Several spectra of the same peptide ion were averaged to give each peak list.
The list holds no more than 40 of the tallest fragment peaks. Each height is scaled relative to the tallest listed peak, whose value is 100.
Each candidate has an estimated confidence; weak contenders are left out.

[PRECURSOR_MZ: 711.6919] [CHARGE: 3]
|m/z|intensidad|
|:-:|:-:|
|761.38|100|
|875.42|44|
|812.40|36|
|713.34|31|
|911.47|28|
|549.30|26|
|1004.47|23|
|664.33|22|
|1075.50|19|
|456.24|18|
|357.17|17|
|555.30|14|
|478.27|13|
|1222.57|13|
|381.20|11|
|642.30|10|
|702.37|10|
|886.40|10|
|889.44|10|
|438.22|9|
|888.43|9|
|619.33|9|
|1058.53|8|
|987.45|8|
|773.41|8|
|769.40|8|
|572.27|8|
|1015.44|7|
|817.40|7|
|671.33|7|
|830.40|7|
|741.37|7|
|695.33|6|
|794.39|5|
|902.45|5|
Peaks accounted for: 478.27 [y4], 549.30 [y5 +A], 664.33 [y6 +D], 761.38 [y7 +P], 381.20 [y7^2], 875.42 [y8 +N], 438.22 [y8^2], 1004.47 [y9 +E], 1075.50 [y10 +A], 1222.57 [y11 +F], 357.17 [b4], 642.30 [b7 +PST], 713.34 [b8 +A], 812.40 [b9 +V], 911.47 [b10 +V], 1058.53 [b11 +F], 987.45 [y9-17], 695.33 [b8-18], 794.39 [b9-18], 456.24 [internal PSTAV], 555.30 [internal PSTAVV]
Proposed sequence: AAVDPSTAVVFAENPDAGFVR, probability 0.99
Bond coverage: 12 of 20
Order not fixed by the main ion series: A1-D4, P5-T7, G18-R21

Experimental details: In terms of species, the sample is from Zea mays. Precursor fragmentation: CID.